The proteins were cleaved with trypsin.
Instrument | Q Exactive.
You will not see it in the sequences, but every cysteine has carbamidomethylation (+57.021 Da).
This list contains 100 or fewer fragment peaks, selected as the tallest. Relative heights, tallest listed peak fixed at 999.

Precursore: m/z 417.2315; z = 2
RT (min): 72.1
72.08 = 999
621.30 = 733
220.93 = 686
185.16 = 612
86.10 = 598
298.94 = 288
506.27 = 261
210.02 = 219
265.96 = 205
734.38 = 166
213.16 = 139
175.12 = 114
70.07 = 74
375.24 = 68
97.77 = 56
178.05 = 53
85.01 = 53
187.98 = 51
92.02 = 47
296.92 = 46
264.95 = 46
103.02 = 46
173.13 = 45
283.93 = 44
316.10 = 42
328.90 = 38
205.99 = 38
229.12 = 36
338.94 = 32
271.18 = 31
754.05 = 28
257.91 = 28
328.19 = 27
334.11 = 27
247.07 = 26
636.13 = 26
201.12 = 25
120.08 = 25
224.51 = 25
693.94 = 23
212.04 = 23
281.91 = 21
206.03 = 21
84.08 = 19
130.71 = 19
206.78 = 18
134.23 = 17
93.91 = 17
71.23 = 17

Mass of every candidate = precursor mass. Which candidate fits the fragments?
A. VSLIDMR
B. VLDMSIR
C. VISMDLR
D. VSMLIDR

B, which is VLDMSIR. Counting the matched b and y ions gives 2 for A, 7 for B, 4 for C and 2 for D.

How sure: 0.98
Interpreted peaks: imm. V 72.08 | imm. L/I 86.10 | SI-CO internal 173.13 | y1 175.12 | a2 185.16 | SI internal 201.12 | b2 213.16 | LD internal 229.12 | DM internal 247.07 | y2-NH3 271.18 | DMS-H2O internal 316.10 | b3 328.19 | DMS internal 334.11 | y3 375.24 | y4 506.27 | y5 621.30 | y6 734.38